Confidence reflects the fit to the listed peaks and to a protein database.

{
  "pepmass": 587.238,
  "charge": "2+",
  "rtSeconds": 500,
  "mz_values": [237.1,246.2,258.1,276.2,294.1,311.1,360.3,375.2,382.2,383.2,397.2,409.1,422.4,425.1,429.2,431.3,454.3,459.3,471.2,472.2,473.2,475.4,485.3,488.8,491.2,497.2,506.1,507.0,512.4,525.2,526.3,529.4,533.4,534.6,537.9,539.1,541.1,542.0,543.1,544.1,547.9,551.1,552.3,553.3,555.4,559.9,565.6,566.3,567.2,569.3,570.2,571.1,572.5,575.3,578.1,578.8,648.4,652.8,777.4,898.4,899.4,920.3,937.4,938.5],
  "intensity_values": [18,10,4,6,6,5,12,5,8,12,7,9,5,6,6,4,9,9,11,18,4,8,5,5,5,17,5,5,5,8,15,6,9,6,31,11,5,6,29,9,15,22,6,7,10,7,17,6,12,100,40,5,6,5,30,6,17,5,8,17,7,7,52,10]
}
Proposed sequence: VHC(+57.02)EPC(+57.02)DEK
ID confidence: 99%
Calculated monoisotopic mass: 1172.4590 Da; Share of listed intensity explained: 33%; Cleavages seen: 6 of 8; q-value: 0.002; Taxon: Homo sapiens; Observed mass: 1172.461 Da
Ions assigned: 237.1 b2; 258.1 y2-H2O; 276.2 y2; 397.2 b3; 526.3 b4; 537.9 y8^2; 551.1 y4; 552.3 y4 iso1; 578.1 precursor-H2O^2; 648.4 y5; 777.4 y6; 898.4 b7; 899.4 b7 iso1; 920.3 y7-NH3; 937.4 y7; 938.5 y7 iso1

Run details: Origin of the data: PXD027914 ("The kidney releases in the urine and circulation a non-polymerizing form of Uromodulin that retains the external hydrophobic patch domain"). Sampled organism(s): Homo sapiens. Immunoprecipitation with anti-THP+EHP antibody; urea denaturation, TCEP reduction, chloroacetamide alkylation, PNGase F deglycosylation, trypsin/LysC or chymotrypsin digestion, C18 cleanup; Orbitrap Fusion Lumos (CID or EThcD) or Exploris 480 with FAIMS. Proteolysis: trypsin. Fragmentation: CID. The fragment scans are low resolution (about ±0.5 m/z).